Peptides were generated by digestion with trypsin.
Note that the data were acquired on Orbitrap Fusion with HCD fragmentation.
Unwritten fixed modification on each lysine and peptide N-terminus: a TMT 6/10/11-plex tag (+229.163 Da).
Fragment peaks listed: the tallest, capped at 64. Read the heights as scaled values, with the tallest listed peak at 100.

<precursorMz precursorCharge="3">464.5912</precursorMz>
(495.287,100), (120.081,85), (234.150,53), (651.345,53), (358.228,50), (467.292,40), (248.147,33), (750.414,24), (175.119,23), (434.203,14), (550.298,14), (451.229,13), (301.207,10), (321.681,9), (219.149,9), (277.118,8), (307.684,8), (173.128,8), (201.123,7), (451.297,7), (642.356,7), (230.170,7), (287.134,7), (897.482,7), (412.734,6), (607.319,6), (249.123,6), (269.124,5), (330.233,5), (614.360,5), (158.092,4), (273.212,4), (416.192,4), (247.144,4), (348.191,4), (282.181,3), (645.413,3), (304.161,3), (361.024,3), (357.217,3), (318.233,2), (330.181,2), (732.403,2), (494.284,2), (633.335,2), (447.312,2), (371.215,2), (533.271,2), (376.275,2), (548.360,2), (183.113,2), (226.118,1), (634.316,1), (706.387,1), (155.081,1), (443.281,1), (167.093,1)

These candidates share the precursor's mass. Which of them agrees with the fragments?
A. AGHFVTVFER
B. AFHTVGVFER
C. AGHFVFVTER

The answer is A, AGHFVTVFER. Tally of matched b and y ions: 15 for A, 8 for B and 13 for C.

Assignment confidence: very high
Peaks accounted for:
y1	175.119
y2	304.161
y3	451.229
y3++	226.118
y4	550.298
y5	651.345
y6	750.414
y7	897.482
b1	301.207
b2	358.228
b3	495.287
b3++	248.147
b4	642.356
b4++	321.681
b5++	371.215
y1-NH3	158.092
y2-NH3	287.134
y3-NH3	434.203
y4-NH3	533.271
y5-H2O	633.335
y5-NH3	634.316
y6-H2O	732.403
b6-H2O++	412.734
a1	273.212
a2	330.233
a3	467.292
a4	614.360
VT-CO internal	173.128
VT-H2O internal	183.113
VT internal	201.123
FV-CO internal	219.149
FV internal	247.144
FE-CO internal	249.123
FE internal	277.118
FVT-H2O internal	330.181
FVT internal	348.191
imm(F)	120.081
tag ion	230.170